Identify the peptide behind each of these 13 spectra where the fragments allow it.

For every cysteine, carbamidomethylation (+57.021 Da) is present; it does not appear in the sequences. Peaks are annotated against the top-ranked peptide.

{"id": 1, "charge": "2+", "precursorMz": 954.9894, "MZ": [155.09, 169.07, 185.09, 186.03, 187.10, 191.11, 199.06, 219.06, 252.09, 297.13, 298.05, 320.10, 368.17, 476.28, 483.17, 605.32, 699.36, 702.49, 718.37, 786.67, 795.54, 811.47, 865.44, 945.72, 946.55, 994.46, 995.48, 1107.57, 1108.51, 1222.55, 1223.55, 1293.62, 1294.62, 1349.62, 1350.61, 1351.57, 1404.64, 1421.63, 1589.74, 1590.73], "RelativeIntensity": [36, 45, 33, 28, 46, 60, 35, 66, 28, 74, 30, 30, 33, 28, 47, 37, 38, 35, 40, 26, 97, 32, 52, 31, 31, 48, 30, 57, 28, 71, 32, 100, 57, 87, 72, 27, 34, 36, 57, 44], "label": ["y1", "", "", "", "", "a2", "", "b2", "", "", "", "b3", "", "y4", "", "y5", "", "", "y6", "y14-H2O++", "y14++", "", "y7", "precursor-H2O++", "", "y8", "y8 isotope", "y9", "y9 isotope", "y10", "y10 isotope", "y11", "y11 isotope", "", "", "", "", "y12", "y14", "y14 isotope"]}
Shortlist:
* SMTPAQADLEFLENAK(+8.01)K(+8.01)	99%
Mods: a heavy SILAC label on K16 and a heavy SILAC label on K17 | Protein match: Protein 4.1 (EPB41, P11171)

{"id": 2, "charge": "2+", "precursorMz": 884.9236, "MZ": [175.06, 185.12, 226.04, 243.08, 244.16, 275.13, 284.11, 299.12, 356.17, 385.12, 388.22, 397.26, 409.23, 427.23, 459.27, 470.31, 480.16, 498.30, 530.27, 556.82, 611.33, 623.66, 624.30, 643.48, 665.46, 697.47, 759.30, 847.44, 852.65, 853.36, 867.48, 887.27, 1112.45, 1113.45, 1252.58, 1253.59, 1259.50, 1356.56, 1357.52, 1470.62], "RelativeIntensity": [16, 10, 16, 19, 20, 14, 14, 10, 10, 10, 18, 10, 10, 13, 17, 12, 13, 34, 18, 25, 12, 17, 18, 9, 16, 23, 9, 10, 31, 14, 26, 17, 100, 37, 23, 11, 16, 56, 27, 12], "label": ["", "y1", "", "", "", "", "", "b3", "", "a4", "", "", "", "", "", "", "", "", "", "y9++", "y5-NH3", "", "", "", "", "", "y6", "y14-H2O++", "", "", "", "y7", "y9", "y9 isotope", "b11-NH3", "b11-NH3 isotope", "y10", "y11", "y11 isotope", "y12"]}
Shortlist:
* GLQNPFPQQMQNNSR(+10.01)	99%
Mods: a heavy SILAC label on R15 | Protein match: Mitotic checkpoint serine/threonine-protein kinase BUB1 beta (BUB1B, O60566)

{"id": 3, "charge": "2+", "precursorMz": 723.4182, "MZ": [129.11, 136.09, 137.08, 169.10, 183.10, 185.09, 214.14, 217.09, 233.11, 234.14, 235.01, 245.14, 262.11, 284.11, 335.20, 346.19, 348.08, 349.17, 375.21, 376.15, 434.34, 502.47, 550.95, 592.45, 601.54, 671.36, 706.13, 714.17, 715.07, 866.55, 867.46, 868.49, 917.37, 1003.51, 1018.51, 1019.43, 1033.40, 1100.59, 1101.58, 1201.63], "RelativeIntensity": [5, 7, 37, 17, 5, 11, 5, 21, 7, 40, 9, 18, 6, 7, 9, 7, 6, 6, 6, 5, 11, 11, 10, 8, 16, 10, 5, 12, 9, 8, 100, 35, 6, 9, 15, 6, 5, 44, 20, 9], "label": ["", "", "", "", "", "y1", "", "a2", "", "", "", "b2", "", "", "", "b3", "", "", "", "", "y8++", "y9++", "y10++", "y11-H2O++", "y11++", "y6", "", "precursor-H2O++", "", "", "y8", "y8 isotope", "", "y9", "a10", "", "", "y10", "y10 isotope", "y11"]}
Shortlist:
* LMTPK(+8.01)PVSIATNR(+10.01)	99%
Mods: a heavy SILAC label on K5 and a heavy SILAC label on R13 | Protein match: Nuclear pore complex protein Nup153 (NUP153, P49790)

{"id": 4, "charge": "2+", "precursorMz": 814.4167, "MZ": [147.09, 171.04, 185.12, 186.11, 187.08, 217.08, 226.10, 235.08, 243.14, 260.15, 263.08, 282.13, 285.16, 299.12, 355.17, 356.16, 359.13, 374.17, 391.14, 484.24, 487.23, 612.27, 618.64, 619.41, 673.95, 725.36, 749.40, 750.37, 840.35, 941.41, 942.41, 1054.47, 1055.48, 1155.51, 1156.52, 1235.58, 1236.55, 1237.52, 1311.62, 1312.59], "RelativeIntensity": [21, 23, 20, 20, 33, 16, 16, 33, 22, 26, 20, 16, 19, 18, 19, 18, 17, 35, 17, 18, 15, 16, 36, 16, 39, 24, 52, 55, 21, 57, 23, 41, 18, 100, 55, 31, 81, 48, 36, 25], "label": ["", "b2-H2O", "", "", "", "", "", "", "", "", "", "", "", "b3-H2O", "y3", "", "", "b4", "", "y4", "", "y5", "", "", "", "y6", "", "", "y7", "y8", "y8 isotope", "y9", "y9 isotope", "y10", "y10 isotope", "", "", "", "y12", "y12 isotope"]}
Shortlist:
* STQGVTLTDLQEAEK(+8.01)	99%
Mods: a heavy SILAC label on K15 | Protein match: Protein phosphatase 1 regulatory subunit 12A (PPP1R12A, O14974)

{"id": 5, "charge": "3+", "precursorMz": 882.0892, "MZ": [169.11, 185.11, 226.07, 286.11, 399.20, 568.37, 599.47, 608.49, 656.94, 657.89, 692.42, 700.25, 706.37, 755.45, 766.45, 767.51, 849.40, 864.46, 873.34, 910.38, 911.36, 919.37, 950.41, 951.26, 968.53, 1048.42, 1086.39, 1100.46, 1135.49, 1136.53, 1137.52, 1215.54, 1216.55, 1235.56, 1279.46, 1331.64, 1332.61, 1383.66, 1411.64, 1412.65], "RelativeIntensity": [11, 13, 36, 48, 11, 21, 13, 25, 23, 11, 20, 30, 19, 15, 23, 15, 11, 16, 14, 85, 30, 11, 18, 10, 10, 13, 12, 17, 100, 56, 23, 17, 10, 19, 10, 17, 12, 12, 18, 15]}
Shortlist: unidentified

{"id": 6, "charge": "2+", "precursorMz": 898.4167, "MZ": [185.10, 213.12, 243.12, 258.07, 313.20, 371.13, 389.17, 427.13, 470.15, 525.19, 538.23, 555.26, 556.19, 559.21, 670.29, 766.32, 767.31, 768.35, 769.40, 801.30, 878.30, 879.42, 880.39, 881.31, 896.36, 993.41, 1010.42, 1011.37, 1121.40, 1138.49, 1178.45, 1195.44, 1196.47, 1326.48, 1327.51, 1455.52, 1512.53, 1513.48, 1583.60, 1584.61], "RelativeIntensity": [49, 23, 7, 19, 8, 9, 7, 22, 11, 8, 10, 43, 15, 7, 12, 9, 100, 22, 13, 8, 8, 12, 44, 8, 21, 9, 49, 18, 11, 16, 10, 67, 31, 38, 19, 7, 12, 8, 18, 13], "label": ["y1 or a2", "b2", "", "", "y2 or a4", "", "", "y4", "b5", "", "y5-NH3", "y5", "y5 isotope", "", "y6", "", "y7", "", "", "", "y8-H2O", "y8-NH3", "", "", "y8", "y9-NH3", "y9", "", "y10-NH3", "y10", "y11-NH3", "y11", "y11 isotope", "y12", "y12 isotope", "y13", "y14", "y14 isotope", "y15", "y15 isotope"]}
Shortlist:
* LVAGEMGQNEPDQGGQR(+10.01)	99%
Mods: a heavy SILAC label on R17 | Protein match: 3-hydroxyacyl-CoA dehydrogenase type-2 (HSD17B10, Q99714)

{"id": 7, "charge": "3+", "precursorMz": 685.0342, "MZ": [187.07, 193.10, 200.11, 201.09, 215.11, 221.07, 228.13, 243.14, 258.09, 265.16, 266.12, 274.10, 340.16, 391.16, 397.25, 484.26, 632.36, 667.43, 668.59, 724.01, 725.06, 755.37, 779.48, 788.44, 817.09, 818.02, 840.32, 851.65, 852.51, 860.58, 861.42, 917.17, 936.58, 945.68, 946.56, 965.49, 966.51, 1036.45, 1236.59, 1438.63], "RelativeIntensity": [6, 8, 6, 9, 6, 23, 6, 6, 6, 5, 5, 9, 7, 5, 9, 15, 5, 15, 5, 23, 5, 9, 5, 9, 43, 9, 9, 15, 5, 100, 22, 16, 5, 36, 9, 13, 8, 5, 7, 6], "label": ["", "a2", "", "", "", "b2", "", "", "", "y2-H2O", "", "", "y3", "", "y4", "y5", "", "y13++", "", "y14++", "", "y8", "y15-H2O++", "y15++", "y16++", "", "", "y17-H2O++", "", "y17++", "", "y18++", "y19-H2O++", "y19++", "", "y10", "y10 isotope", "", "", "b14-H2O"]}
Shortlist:
* YGISGELAMR(+10.01)PLASLSGGQK(+8.01)	99%
Mods: a heavy SILAC label on R10 and a heavy SILAC label on K20 | Protein match: ATP-binding cassette sub-family F member 3 (ABCF3, Q9NUQ8)

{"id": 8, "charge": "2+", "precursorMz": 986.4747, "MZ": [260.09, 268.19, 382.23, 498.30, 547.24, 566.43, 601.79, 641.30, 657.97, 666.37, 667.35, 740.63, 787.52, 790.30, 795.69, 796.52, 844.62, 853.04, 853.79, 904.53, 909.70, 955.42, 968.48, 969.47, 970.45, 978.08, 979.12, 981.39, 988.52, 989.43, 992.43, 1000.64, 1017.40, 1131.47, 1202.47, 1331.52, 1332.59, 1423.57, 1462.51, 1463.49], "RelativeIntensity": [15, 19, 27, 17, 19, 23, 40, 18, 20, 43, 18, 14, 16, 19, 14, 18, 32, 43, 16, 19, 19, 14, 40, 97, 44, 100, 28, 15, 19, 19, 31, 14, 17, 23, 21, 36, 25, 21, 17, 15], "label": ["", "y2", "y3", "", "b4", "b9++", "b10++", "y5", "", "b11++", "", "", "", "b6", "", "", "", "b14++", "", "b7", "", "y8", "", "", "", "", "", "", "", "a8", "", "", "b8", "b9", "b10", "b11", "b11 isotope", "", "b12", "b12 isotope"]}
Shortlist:
* NR(+10.01)EHNENLNAEMQNLK(+8.01)	99%
Mods: a heavy SILAC label on R2 and a heavy SILAC label on K16 | Protein match: Hyaluronan mediated motility receptor (HMMR, O75330)

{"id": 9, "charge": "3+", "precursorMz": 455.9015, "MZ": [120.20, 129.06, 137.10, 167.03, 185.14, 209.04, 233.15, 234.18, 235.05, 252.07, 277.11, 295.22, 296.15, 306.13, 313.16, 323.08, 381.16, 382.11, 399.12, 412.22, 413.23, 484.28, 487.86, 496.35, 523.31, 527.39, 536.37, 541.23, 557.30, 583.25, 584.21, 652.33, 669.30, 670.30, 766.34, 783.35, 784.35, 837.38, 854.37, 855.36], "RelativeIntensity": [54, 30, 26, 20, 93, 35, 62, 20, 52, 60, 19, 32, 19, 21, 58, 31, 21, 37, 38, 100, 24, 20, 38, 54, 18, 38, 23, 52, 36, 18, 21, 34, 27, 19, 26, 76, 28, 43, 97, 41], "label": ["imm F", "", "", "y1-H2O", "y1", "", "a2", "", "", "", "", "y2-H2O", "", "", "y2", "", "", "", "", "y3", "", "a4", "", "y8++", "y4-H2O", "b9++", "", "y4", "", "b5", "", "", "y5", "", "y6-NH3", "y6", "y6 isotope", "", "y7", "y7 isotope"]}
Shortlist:
* LFNHANQEVQR(+10.01)	99%
Mods: a heavy SILAC label on R11 | Protein match: Plakophilin-3 (PKP3, Q9Y446)

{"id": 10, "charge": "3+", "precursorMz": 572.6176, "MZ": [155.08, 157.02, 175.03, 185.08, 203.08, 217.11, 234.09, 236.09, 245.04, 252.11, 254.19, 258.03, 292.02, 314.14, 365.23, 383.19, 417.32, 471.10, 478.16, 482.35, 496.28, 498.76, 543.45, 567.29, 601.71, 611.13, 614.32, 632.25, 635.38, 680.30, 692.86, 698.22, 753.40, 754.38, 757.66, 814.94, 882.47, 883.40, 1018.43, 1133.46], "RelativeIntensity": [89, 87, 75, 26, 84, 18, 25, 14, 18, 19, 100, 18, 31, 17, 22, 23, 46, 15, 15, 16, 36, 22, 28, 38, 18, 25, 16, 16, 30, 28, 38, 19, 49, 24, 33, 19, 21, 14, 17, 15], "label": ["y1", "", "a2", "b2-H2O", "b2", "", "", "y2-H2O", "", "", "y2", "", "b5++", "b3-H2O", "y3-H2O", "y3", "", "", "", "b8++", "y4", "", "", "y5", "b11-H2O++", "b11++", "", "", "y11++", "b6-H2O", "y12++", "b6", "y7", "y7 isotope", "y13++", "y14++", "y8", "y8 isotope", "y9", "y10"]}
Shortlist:
* SDEDK(+8.01)DK(+8.01)EGEALEVK(+8.01)	99%
Mods: a heavy SILAC label on K5, a heavy SILAC label on K7 and a heavy SILAC label on K15 | Protein match: Mitochondrial import receptor subunit TOM70 (TOMM70, O94826)

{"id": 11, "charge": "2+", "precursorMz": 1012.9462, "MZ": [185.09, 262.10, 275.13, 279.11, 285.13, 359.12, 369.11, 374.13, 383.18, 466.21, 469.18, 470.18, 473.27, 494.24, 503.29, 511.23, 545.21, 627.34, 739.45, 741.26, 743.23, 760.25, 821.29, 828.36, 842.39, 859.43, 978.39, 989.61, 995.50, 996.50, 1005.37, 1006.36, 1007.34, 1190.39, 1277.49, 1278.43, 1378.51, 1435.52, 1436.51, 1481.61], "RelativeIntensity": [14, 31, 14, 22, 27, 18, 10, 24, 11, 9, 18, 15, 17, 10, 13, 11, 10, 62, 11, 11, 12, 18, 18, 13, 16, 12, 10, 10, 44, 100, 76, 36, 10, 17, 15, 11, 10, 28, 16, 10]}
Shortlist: unidentified

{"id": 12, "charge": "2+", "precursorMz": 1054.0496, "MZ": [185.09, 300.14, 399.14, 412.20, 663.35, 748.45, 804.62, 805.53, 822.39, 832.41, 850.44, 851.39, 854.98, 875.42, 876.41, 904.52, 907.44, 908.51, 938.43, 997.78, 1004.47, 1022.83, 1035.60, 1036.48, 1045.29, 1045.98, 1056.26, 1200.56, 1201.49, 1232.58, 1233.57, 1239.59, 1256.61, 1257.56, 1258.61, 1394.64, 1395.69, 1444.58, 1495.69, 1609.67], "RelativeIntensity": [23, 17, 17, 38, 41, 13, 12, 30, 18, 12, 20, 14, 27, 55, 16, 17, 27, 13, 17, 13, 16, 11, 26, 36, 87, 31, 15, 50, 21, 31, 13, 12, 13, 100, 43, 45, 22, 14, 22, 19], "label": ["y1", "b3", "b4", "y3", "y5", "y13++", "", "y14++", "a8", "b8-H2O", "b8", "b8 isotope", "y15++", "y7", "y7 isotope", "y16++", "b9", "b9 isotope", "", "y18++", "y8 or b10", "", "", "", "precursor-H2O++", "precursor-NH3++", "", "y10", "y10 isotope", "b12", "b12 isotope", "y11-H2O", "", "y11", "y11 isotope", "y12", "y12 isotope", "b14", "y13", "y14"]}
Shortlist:
* LGEVVNTHGPVEPDK(+8.01)DNIR(+10.01)	99%
Mods: a heavy SILAC label on K15 and a heavy SILAC label on R19 | Protein match: Glycylpeptide N-tetradecanoyltransferase 1 (NMT1, P30419)

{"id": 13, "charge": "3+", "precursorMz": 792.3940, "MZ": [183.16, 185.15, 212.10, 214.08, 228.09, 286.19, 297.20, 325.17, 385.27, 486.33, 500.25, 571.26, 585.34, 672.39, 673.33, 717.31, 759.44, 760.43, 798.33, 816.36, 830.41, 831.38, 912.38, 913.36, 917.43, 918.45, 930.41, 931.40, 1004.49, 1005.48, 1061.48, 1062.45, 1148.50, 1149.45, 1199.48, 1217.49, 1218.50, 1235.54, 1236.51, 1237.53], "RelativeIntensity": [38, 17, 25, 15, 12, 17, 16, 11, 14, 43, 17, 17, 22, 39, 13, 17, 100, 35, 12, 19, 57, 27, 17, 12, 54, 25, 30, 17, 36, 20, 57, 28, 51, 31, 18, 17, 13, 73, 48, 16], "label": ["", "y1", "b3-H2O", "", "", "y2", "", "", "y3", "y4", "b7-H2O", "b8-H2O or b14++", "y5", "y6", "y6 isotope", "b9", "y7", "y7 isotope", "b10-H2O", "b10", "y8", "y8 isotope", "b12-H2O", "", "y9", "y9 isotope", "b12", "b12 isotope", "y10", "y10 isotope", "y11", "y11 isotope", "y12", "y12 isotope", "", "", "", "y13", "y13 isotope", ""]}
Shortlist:
* ASASGSGAQVGGPISSGSSASSVTVTR(+10.01)	99%
Mods: a heavy SILAC label on R27 | Protein match: Prelamin-A/C (LMNA, P02545)

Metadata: Sample origin: Homo sapiens. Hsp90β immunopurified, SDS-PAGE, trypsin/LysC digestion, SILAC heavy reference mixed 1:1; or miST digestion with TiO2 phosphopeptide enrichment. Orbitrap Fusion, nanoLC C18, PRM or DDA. What were the spectra measured on? Orbitrap Fusion. Expect fragment mass errors of up to 0.5 m/z.